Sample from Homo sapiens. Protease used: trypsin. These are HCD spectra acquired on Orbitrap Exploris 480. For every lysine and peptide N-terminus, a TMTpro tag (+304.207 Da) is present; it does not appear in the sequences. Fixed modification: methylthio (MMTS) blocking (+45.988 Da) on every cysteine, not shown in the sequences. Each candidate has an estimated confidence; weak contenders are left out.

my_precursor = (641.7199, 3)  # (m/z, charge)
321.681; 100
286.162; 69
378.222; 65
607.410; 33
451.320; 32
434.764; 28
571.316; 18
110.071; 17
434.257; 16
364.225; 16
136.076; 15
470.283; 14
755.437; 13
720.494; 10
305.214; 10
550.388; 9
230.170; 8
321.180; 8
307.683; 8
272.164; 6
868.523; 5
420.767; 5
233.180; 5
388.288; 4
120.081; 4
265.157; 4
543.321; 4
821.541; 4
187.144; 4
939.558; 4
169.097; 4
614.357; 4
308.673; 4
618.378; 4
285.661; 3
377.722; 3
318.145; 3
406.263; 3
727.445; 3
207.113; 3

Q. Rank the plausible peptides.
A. EHALLAYTLGVK - 99%

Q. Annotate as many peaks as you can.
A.
110.071: H immonium
136.076: Y immonium
286.162: b2^2
305.214: whole tag
321.681: b3^2
378.222: b4^2
406.263: a1
434.257: b1
434.764: b5^2
451.320: y1
470.283: b6^2
543.321: a2
550.388: y2
571.316: b2
607.410: y3
614.357: a3
720.494: y4
727.445: a4
755.437: b4
821.541: y5
868.523: b5
939.558: b6

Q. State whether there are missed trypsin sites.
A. Zero.

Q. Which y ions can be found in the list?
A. y1, y2, y3, y4 and y5.

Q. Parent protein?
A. Elongation factor 1-alpha 1 (EEF1A1, P68104), residues 135 to 146 (not unique: other genes encoding it, 2).

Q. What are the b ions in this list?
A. b1, b2, b3, b4, b5 and b6.